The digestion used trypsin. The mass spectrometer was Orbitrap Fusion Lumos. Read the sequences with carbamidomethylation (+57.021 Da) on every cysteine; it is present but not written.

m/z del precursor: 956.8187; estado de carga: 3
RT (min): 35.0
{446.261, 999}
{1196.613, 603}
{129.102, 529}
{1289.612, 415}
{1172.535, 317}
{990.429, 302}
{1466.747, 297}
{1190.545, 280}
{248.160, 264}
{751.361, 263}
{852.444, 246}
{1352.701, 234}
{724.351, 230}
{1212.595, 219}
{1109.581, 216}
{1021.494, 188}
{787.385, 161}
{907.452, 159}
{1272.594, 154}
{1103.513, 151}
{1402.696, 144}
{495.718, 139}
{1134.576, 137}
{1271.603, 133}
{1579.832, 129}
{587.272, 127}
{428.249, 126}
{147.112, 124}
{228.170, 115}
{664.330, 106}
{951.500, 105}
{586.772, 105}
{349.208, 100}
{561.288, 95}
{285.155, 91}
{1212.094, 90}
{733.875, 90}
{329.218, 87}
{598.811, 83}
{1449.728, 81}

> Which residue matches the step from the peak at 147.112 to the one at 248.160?
Gap: 101.048 | Match: threonine (T) | Residue mass: 101.048

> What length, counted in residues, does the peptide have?
A total of 27 residues.

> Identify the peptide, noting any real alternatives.
KVTSANCNDLSVINGVSGTVKYDPTTK - confident, 99%

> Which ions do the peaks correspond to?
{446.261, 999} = y4
{1196.613, 603} = y11
{129.102, 529} = y1-18
{1289.612, 415} = b12
{1172.535, 317} = b11-18
{990.429, 302} = b9
{1466.747, 297} = y14
{1190.545, 280} = b11
{248.160, 264} = y2
{751.361, 263} = ?
{852.444, 246} = y7
{1352.701, 234} = y13
{724.351, 230} = y6
{1212.595, 219} = b23(2+) iso1
{1109.581, 216} = y10
{1021.494, 188} = ?
{787.385, 161} = b15(2+)
{907.452, 159} = ?
{1272.594, 154} = b12-17
{1103.513, 151} = b10
{1402.696, 144} = b13
{495.718, 139} = b9(2+)
{1134.576, 137} = ?
{1271.603, 133} = b12-18
{1579.832, 129} = y15
{587.272, 127} = b11-18(2+) iso1
{428.249, 126} = y4-18
{147.112, 124} = y1
{228.170, 115} = b2
{664.330, 106} = ?
{951.500, 105} = ?
{586.772, 105} = b11-18(2+)
{349.208, 100} = y3
{561.288, 95} = y5
{285.155, 91} = int. ING
{1212.094, 90} = b23(2+)
{733.875, 90} = y14(2+)
{329.218, 87} = b3
{598.811, 83} = y11(2+)
{1449.728, 81} = y14-17

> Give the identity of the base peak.
It is y4 at m/z 446.261: the last 4 residues (PTTK), charge 1+.

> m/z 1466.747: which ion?
The ion at m/z 1466.747 is y14, corresponding to the last 14 residues (NGVSGTVKYDPTTK), charge 1+.

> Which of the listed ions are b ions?
b2, b3, b9, b10, b11, b12, b13, b15 and b23.

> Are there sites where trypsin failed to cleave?
The missed-cleavage count is 2, with no cut after K1 and K21.